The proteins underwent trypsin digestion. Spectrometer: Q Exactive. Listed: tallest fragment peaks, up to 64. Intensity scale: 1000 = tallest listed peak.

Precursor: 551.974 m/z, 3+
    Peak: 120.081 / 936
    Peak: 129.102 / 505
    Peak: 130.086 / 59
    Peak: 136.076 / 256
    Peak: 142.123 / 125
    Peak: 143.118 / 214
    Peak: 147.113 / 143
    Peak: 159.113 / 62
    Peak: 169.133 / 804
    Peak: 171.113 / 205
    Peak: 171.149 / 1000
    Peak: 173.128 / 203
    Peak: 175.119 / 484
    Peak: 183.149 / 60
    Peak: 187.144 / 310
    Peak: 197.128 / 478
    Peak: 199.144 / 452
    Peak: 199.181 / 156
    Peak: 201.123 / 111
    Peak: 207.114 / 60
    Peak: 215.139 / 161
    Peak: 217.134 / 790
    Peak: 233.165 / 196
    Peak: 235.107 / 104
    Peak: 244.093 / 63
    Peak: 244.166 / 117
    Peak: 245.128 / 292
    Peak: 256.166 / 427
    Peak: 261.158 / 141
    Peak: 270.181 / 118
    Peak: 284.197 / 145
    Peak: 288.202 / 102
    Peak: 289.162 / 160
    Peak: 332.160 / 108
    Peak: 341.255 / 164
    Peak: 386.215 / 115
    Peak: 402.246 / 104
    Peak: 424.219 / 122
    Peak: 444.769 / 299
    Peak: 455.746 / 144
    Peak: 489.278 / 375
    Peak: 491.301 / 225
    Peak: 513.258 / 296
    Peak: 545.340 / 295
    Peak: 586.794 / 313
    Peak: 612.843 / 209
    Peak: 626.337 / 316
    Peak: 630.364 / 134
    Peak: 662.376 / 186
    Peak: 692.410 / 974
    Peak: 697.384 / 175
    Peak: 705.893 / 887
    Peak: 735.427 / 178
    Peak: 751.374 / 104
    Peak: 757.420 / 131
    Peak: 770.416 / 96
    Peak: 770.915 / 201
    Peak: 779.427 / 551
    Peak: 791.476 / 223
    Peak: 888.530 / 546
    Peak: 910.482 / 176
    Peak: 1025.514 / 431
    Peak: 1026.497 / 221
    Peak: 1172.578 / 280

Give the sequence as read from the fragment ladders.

With m/z 551.974 and charge 3+, the precursor has a neutral mass of 1652.900 Da.

y series, C-terminal end first, starting from the mass of water plus a proton (19.018):
y1 175.119: +156.101 = R
y? 289.162: +114.043 = perhaps N, or G + G
y? 402.246: +113.084 = L/I
y? 489.278: +87.032 = S
y? 626.337: +137.059 = H
y? 910.482: +284.145 = maybe F + H, or Q + R; order not shown
y? 1025.514: +115.032 = D
y? 1172.578: +147.064 = F
MH+ exceeds the last y ion by 481.33, corresponding to a gap, left open

b-ion ladder, read starting at the N-terminus, from a single proton (1.007):
b2 199.144: +198.137 = perhaps V + V
b3 256.166: +57.022 = G

b 256.166 plus y 1172.578 differs from the neutral mass plus two protons by 226.17 = perhaps L/I + L/I

Combined: (198.137 Da)G(226.17 Da)FD(284.145 Da)HSL(114.043 Da)R. These steps give only the mass of each gap. L is written for L/I.

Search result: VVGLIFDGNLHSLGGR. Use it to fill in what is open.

198.137 = VV (calculated 198.137)
226.17 = LI (calculated 226.168)
284.145 = GNL (calculated 284.148)
114.043 = GG (calculated 114.043)
Its calculated mass is 1652.900 Da, and the precursor gives 1652.900.

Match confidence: 99%
Annotated peaks: a2 (171.149) | imm F (120.081) | y1 (175.119) | b2 (199.144) | y10 (1025.514) | b3 (256.166) | y5 (489.278) | y6 (626.337) | y11++ (586.794) | y10++ (513.258) | y11 (1172.578) | y9 (910.482) | y3 (289.162) | internal GLI (284.197) | y9++ (455.746) | internal VGL (270.181) | y4 (402.246)
Looks chimeric with: ITPVFSLVAR, 2+, precursor 551.84. Ions: b2 (215.139) | y5 (545.340) | y6 (692.410) | y7 (791.476) | y8 (888.530)